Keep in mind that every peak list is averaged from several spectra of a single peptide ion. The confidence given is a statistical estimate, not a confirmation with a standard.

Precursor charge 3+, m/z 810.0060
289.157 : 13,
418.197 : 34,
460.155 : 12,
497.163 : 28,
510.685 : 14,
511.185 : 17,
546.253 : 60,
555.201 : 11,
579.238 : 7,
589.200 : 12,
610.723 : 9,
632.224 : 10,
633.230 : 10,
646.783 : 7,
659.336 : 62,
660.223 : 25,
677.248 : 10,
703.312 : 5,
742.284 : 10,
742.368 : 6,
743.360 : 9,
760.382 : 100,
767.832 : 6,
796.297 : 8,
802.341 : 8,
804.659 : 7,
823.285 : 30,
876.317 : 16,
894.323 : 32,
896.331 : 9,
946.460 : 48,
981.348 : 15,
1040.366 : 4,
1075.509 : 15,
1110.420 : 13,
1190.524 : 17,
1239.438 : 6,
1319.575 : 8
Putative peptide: M(+15.99)AYDYYASGAEDEWTLQENR
Assignment confidence: 99%
PTMs: oxidation on M1
Molecular formula: C105H146N26O39S
Calculated monoisotopic mass: 2426.9961 Da
Explained intensity: 75%
Protein match: Glycolate oxidase 1 (GO1, A0A3L6E0R4)
Protein positions: 21-40
Taxon: Zea mays
Fragment ions:
289.157 : 13 y2,
418.197 : 34 y3,
460.155 : 12 ?,
497.163 : 28 b4,
510.685 : 14 ?,
511.185 : 17 ?,
546.253 : 60 y4,
555.201 : 11 ?,
579.238 : 7 ?,
589.200 : 12 ?,
610.723 : 9 ?,
632.224 : 10 a5,
633.230 : 10 ?,
646.783 : 7 ?,
659.336 : 62 y5,
660.223 : 25 b5,
677.248 : 10 ?,
703.312 : 5 ?,
742.284 : 10 ?,
742.368 : 6 y6-H2O,
743.360 : 9 y6-NH3,
760.382 : 100 y6,
767.832 : 6 y13++,
796.297 : 8 ?,
802.341 : 8 ?,
804.659 : 7 ?,
823.285 : 30 b6,
876.317 : 16 b7-H2O,
894.323 : 32 b7,
896.331 : 9 ?,
946.460 : 48 y7,
981.348 : 15 b8,
1040.366 : 4 ?,
1075.509 : 15 y8,
1110.420 : 13 ?,
1190.524 : 17 y9,
1239.438 : 6 ?,
1319.575 : 8 y10

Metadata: Sample: Zea mays. The data were collected using CID fragmentation.